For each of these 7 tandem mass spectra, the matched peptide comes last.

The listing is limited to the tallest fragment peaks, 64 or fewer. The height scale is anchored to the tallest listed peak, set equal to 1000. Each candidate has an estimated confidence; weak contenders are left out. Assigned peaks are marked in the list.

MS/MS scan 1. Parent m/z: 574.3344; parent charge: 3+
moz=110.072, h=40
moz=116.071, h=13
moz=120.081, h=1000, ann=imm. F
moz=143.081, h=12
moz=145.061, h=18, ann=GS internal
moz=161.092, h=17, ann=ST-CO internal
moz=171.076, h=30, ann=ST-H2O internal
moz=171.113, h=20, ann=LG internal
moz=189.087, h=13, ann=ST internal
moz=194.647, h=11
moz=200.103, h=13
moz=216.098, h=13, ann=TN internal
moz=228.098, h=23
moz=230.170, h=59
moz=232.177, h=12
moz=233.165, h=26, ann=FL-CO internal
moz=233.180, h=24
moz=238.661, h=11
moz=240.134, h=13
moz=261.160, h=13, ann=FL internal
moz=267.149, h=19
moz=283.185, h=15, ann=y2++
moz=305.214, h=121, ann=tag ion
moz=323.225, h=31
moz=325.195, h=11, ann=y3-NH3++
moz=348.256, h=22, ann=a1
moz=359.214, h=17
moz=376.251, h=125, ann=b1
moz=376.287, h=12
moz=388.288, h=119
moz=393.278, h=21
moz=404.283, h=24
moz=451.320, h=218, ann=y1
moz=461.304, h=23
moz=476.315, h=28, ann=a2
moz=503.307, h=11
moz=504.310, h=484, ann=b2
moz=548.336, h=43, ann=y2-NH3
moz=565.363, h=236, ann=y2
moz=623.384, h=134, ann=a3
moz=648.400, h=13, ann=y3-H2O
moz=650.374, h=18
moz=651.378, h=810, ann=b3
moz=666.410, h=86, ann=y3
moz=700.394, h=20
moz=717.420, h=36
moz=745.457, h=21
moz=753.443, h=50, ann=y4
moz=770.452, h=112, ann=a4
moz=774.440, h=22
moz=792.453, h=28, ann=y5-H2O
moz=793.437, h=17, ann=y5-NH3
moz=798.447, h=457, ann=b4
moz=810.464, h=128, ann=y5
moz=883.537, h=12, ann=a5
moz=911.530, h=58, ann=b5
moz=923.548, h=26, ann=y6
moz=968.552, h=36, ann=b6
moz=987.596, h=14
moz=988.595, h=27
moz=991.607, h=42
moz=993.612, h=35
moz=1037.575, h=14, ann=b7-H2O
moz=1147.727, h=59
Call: [TMTpro]-AQFFLGSTNK[TMTpro], probability 99%

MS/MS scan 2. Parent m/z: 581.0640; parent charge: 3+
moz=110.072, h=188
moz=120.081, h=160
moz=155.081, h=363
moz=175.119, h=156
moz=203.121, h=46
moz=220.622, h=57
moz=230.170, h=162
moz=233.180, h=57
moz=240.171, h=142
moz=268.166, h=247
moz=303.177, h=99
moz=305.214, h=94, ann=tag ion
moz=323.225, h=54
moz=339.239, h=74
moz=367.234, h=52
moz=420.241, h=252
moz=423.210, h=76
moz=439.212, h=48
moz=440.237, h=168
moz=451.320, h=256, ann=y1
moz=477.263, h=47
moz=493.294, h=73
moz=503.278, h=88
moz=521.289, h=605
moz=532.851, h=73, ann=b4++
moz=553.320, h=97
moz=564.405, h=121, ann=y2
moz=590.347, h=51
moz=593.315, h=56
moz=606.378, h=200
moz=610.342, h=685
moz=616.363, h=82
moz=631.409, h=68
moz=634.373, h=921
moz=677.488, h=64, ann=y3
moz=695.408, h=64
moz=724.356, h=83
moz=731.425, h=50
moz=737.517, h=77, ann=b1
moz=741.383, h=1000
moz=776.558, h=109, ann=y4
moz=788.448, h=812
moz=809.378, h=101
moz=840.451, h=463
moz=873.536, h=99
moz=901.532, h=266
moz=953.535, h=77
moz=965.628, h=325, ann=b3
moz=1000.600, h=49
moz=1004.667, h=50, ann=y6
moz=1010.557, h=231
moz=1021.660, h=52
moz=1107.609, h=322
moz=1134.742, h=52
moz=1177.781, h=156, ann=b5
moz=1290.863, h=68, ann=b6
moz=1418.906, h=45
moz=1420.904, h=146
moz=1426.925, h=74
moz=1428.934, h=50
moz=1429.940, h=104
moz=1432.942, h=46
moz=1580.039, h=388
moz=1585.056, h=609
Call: [TMTpro]-K[TMTpro]IDVLLK[TMTpro], probability 90%

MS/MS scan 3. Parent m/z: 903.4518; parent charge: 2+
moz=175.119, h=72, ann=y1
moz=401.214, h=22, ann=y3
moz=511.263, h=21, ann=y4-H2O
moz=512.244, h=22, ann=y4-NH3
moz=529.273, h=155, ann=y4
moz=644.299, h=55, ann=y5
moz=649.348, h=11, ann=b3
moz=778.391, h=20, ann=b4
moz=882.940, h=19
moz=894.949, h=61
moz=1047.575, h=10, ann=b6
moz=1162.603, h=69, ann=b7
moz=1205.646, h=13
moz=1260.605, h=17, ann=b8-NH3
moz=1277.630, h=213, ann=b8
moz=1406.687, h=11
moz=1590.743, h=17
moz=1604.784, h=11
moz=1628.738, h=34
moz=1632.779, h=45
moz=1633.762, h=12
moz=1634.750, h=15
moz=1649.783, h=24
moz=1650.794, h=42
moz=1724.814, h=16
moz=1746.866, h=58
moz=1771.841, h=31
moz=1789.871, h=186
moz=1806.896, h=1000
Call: [TMTpro]-SQEELRDDQPER, probability 99%

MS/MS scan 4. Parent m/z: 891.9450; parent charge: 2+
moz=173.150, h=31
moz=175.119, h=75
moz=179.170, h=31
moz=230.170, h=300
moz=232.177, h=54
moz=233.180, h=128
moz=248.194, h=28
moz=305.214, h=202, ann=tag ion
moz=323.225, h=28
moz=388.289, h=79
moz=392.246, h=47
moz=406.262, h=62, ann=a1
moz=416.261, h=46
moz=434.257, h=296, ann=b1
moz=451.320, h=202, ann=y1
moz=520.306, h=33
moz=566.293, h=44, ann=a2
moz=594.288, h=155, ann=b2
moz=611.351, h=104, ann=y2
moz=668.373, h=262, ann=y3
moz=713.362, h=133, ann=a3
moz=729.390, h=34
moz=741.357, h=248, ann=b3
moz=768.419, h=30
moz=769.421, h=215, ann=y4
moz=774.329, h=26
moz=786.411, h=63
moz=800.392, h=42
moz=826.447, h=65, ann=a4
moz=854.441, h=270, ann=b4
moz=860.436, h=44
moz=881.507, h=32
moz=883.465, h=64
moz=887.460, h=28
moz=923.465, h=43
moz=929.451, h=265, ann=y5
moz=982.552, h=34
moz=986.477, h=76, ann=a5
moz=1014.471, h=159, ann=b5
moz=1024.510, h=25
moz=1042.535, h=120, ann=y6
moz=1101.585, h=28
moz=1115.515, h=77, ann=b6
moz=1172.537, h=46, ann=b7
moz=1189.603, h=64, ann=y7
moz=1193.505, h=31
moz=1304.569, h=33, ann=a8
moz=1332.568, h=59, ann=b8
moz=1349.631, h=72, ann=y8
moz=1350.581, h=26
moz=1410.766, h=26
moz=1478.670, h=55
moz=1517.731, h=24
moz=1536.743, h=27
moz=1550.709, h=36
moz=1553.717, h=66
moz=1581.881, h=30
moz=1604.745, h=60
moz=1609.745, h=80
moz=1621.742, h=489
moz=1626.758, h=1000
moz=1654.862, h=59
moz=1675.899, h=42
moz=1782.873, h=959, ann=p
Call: [TMTpro]-EC[Carbamidomethyl]FLC[Carbamidomethyl]TGC[Carbamidomethyl]K[TMTpro], probability 99%

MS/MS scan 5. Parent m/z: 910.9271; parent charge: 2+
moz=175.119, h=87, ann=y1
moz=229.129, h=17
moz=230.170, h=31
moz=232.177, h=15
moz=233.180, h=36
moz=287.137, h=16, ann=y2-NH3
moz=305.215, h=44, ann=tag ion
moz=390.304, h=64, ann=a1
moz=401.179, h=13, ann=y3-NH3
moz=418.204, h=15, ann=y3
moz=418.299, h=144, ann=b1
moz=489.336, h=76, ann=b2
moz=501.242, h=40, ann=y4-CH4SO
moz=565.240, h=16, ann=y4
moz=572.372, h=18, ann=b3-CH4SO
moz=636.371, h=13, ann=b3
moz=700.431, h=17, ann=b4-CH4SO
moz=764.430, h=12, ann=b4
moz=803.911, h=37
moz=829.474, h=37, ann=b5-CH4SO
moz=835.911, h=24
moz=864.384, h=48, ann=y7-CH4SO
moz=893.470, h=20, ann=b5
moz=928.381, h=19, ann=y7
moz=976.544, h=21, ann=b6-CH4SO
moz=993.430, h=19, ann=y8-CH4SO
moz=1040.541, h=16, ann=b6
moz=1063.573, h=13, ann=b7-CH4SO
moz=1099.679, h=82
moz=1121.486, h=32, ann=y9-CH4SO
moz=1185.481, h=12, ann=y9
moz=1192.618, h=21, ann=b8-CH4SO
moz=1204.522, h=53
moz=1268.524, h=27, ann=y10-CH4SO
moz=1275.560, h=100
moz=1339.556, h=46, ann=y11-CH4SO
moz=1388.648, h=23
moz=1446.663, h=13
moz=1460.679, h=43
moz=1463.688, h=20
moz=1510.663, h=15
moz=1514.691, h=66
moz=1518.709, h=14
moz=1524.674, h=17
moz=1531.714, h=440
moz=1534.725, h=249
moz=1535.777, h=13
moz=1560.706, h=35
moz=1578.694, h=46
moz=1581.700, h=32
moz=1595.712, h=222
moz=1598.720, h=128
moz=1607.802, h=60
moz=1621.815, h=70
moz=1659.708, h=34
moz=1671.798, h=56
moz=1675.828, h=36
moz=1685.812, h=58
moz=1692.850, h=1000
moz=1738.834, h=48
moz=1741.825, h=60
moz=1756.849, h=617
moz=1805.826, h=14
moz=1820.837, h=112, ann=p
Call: [TMTpro]-LAM[Oxidation]QEFSEM[Oxidation]NER, probability 90%

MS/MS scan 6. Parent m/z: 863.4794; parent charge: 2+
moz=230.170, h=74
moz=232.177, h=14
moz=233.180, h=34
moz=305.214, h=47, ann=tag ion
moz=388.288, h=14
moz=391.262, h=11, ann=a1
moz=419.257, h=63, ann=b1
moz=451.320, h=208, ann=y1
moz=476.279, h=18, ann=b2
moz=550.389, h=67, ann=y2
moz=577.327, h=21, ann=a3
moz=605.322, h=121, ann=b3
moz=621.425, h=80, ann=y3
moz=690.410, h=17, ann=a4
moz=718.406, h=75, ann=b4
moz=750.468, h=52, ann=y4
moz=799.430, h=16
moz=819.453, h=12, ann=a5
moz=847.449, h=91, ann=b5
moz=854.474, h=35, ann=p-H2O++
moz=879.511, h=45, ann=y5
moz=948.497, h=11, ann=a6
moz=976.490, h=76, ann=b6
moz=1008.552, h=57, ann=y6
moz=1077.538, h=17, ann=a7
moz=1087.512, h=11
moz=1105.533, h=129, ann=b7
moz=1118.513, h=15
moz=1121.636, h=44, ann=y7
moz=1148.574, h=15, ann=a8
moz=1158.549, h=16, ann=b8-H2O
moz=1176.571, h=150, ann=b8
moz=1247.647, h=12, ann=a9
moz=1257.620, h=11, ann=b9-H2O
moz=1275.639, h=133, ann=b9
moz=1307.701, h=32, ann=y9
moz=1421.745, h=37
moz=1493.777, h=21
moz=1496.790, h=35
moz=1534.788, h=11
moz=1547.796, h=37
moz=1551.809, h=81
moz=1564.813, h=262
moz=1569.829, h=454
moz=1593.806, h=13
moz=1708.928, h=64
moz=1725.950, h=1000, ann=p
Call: [TMTpro]-NGEIEEEAVK[TMTpro], probability 99%

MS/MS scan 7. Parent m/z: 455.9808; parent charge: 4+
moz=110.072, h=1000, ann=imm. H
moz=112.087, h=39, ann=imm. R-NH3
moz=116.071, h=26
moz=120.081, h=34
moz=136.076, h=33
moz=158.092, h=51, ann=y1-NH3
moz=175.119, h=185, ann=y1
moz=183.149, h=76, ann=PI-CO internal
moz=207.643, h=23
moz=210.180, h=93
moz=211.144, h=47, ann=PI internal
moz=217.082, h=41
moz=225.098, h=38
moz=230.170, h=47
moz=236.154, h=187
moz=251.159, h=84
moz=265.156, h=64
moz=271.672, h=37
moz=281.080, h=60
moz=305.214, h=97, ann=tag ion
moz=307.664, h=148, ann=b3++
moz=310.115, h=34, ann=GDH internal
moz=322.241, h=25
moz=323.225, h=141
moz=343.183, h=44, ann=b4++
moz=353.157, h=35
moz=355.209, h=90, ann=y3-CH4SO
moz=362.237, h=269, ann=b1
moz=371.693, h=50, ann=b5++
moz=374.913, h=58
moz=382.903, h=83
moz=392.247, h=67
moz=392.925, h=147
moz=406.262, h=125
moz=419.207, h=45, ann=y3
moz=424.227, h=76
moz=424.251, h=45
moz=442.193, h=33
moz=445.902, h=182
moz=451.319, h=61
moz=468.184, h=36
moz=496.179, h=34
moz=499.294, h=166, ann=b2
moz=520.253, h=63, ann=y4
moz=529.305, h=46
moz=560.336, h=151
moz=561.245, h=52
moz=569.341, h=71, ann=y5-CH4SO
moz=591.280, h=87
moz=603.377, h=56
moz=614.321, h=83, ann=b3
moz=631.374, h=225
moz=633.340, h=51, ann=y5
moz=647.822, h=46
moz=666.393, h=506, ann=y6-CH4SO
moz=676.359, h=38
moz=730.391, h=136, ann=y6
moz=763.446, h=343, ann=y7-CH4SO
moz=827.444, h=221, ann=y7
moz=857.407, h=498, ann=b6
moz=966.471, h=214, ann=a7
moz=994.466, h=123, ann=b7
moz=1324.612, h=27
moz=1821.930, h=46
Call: [TMTpro]-GHDAGDHPPITPM[Oxidation]R, probability 99%

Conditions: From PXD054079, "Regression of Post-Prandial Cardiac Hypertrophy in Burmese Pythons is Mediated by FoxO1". The analysed material came from Python bivittatus. Proteins were subjected to digestion with trypsin. Note that the instrument was Q Exactive HF-X. The software merged each recognised isotope cluster into one peak at charge 1.